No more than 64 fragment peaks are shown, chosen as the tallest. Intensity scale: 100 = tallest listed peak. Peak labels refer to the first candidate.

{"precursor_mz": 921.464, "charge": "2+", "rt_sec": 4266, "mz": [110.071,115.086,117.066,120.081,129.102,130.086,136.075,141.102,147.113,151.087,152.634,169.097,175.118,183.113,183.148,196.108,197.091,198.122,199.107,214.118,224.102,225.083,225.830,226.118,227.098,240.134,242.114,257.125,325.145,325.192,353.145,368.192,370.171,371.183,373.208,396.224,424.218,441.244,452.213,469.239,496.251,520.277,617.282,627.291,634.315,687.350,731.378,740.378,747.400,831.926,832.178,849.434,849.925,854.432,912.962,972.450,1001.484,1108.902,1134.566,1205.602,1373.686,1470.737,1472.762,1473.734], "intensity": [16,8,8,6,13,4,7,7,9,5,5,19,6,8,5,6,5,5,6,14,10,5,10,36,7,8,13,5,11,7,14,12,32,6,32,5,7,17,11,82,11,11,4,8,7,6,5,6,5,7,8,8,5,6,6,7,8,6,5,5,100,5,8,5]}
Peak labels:
147.113 → y1
373.208 → y3
520.277 → y4
634.315 → y5
747.400 → y6
1134.566 → y9
1205.602 → y10
1373.686 → y12
687.350 → y12++
1472.762 → y13
849.434 → y15++
242.114 → b2
370.171 → b3
469.239 → b4
129.102 → y1-H2O
130.086 → y1-NH3
617.282 → y5-NH3
224.102 → b2-H2O
353.145 → b3-NH3
452.213 → b4-NH3
117.066 → a1
214.118 → a2
441.244 → a4
912.962 → precursor-NH3++
141.102 → internal PA-CO
169.097 → internal PA
198.122 → internal PQ-CO
226.118 → internal PQ
240.134 → internal PAA
257.125 → internal QQ
368.192 → internal PAAQ
396.224 → internal QVPA
496.251 → internal PAAQQ
627.291 → internal PAAQQM
120.081 → imm(F)
Peptide candidates:
1. (cam)-SPQVPAAQQMLNFPEK (prob. 80%)
Measured neutral mass: 1840.913 Da

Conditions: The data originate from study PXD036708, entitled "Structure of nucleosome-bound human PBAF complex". Sample source (organism): Homo sapiens. Proteins were cut into peptides with trypsin. Which instrument and fragmentation? Q Exactive and HCD.